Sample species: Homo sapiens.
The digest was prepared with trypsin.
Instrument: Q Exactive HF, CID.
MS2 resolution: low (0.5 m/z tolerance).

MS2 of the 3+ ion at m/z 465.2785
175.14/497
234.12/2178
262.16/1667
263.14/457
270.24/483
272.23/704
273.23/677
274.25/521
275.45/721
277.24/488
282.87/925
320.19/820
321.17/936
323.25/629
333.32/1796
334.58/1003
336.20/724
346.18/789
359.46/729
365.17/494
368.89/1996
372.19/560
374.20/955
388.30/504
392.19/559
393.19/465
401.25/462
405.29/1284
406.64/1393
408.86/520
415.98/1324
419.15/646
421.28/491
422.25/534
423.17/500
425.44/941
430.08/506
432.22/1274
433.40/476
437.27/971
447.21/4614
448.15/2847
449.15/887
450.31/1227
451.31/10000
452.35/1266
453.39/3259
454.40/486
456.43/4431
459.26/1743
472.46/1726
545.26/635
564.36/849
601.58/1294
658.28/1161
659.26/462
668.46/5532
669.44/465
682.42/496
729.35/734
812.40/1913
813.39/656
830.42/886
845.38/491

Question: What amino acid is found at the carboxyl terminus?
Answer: Residue: lysine (K).

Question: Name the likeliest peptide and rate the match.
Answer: SSEQILATLK[TMTpro]
Confidence: 99%

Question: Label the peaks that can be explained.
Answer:
451.31  y1
368.89  y4++
812.40  b8-H2O
333.32  y3++
472.46  b9++
415.98  b8++
601.58  y8-H2O++
432.22  b4
452.35  y1 13C
658.28  b6
425.44  y5++
282.87  y2++
830.42  b8
564.36  y2
729.35  b7
545.26  b5
175.14  b2
365.17  b7++
659.26  b6 13C

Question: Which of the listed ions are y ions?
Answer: y1, y2, y3, y4 and y5.

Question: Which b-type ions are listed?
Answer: b2, b4, b5, b6, b7, b8 and b9.

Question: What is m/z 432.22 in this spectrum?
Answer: The peak at m/z 432.22 is the ion b4, which here means the first 4 residues (SSEQ), charge 1+.

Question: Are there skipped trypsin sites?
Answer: None were missed.